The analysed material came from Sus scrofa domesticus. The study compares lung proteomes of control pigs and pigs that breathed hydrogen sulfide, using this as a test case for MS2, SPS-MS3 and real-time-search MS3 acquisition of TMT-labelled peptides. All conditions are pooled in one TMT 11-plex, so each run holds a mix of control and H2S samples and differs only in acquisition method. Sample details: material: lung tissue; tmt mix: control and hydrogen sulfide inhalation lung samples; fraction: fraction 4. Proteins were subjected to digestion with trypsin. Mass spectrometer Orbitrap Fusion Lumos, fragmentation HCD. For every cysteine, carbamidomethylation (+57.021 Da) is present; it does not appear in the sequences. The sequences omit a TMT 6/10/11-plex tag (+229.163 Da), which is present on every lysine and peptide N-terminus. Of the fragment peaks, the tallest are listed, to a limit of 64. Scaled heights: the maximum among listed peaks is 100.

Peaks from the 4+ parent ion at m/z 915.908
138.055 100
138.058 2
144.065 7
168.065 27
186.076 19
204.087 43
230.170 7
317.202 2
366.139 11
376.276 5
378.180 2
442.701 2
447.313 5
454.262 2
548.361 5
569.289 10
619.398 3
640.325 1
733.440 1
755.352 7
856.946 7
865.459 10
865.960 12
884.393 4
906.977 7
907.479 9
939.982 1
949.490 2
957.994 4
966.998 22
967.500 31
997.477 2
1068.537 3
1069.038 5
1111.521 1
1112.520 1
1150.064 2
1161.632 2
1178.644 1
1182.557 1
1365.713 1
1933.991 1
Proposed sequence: SHDADELNATAK carrying about 1931 Da of N-glycan of unsettled composition, 90%
Observed mass: 3659.603 Da
Fragment annotation:
138.055 100 HexNAc fragment oxonium
138.058 2 unassigned
144.065 7 HexNAc fragment oxonium
168.065 27 HexNAc-2H2O oxonium
186.076 19 HexNAc-H2O oxonium
204.087 43 HexNAc oxonium
230.170 7 tag ion
317.202 2 b1
366.139 11 HexHexNAc oxonium
376.276 5 y1
378.180 2 b5^2
442.701 2 b6^2
447.313 5 y2
454.262 2 b2
548.361 5 y3
569.289 10 b3
619.398 3 y4
640.325 1 b4
733.440 1 y5
755.352 7 b5
856.946 7 unassigned
865.459 10 Y0^2
865.960 12 Y0^2 iso1
884.393 4 b6
906.977 7 unassigned
907.479 9 unassigned
939.982 1 unassigned
949.490 2 unassigned
957.994 4 unassigned
966.998 22 Y1^2
967.500 31 Y1^2 iso1
997.477 2 b7
1068.537 3 Y2^2
1069.038 5 Y2^2 iso1
1111.521 1 b8
1112.520 1 b8 iso1
1150.064 2 unassigned
1161.632 2 y9
1178.644 1 unassigned
1182.557 1 b9
1365.713 1 unassigned
1933.991 1 unassigned